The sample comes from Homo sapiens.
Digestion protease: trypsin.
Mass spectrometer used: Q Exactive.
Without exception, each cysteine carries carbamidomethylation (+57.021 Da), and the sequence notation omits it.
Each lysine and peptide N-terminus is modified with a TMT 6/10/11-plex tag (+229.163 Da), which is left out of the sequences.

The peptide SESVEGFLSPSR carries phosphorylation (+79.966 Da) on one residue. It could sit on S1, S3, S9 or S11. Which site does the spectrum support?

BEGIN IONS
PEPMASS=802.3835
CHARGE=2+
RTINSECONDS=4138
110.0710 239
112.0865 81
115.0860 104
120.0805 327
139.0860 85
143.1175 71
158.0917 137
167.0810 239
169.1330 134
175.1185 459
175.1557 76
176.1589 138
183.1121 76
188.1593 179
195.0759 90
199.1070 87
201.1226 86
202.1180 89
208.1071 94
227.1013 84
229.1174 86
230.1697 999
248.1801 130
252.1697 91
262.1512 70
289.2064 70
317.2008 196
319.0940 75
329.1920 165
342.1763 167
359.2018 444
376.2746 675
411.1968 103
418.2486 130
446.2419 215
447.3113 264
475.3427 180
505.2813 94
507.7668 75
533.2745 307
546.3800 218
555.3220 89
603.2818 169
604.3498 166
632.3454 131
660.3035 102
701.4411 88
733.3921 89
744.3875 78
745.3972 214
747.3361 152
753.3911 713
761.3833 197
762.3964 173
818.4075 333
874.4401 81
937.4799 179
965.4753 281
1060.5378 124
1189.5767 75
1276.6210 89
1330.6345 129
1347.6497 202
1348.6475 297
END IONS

Answer: S9 (SESVEGFLS(+79.97)PSR). Ion(s) y_2 at 262.1512 and y_3 at 359.2018: match for S9, no match for S11. S9 accounts for b_3 at 533.2745, b_6 at 818.4075 and b_7 at 965.4753, which S3 cannot do. With the modification on S9 there is a fit to b_3 at 533.2745, b_6 at 818.4075 and b_7 at 965.4753; with it on S1 there is not.

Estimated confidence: confident, 99%
Peak annotations:
175.12 → y_1
262.15 → y_2
359.20 → y_3
317.20 → b_1
446.24 → b_2
533.27 → b_3
632.35 → b_4
761.38 → b_5
818.41 → b_6
965.48 → b_7
158.09 → y_1-NH3
342.18 → y_3-NH3
745.40 → y_7-H3PO4
874.44 → y_8-H3PO4
1189.58 → y_11-H3PO4
1060.54 → b_8-H2O
289.21 → a_1
418.25 → a_2
505.28 → a_3
604.35 → a_4
733.39 → a_5
937.48 → a_7
753.39 → p-H3PO4 2+
201.12 → int(VE-CO)
229.12 → int(VE)
112.09 → imm. R-NH3
120.08 → imm. F
230.17 → tag ion